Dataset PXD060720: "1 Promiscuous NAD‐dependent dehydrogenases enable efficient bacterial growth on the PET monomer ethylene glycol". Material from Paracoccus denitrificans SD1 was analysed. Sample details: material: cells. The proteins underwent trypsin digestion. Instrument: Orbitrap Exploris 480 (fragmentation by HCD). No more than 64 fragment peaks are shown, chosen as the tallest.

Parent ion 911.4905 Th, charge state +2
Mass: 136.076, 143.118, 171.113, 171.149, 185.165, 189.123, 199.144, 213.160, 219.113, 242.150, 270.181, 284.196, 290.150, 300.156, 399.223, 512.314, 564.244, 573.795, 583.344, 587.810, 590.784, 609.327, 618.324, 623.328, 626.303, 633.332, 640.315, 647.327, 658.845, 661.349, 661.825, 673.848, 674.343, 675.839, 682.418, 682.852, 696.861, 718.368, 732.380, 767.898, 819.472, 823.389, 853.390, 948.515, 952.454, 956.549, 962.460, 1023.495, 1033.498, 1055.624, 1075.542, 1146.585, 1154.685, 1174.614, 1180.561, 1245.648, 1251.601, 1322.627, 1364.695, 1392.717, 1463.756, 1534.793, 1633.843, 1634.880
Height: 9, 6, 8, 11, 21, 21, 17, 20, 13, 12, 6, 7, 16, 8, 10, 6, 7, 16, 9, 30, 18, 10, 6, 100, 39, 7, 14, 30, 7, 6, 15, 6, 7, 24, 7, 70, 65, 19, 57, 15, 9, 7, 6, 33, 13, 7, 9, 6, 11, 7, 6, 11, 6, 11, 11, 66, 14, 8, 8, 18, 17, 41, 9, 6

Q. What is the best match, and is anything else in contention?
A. VLADLAVHEPEAFAAVVA
ID confidence: near certain

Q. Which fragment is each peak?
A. 171.113 is y2-H2O, 171.149 is internal-VV-CO, 185.165 is a2, 189.123 is y2, 199.144 is internal-VV, 213.160 is b2, 219.113 is internal-AF, 242.150 is internal-AAV, 270.181 is y3-H2O, 284.196 is b3, 290.150 is internal-AFA, 300.156 is internal-LAD, 399.223 is b4, 583.344 is b6, 587.810 is b11++, 623.328 is b12++, 682.418 is b7, 696.861 is b13++, 732.380 is b14++, 767.898 is b15++, 819.472 is b8, 948.515 is b9, 1174.614 is b11, 1245.648 is b12, 1392.717 is b13, 1463.756 is b14, 1534.793 is b15

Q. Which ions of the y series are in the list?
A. y2.

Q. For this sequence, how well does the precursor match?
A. Computed m/z 911.4909, giving -0.4 ppm error.

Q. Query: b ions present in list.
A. b2, b3, b4, b6, b7, b8, b9, b11, b12, b13, b14 and b15.